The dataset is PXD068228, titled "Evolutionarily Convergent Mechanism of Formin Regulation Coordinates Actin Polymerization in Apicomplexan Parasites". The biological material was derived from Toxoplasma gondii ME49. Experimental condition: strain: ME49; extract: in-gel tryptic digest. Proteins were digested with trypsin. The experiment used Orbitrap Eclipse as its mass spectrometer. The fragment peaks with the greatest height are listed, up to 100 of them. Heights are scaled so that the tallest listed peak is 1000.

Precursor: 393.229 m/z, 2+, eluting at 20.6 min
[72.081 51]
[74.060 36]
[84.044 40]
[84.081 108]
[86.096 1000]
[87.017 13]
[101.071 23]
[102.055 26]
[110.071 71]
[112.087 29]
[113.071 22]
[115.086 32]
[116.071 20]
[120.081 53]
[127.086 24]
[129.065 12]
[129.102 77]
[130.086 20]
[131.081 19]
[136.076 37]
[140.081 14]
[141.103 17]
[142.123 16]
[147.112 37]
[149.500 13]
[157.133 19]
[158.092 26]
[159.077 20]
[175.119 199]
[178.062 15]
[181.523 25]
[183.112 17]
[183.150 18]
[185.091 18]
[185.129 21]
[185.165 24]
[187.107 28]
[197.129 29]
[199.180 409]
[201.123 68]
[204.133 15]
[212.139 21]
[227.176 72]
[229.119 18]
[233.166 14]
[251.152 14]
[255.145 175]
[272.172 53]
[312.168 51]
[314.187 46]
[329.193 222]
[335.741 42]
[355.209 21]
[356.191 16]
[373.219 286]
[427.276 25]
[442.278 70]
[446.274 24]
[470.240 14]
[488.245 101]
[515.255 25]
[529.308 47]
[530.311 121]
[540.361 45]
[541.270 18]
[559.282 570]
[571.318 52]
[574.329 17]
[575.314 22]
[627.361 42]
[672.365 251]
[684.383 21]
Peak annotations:
175.119  y1 +R
272.172  y2 +P
373.219  y3 +T
488.245  y4 +D
559.282  y5 +A
672.365  y6 +L
227.176  b2 +LL
158.092  y1-NH3
255.145  y2-NH3
355.209  y3-H2O
356.191  y3-NH3
470.240  y4-H2O
541.270  y5-H2O
199.180  a2
157.133  internal LA-CO
185.129  internal LA
74.060  immonium T
86.096  immonium L/I
112.087  immonium R-NH3
First choice: LLADTPR
Assignment confidence: confident
PTMs: none
Molecular formula: C34H60N10O11
Share of listed intensity explained: 63%
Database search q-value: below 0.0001
Organism: Toxoplasma gondii
Observed mass: 784.443 Da
Residues whose order the peaks leave open: none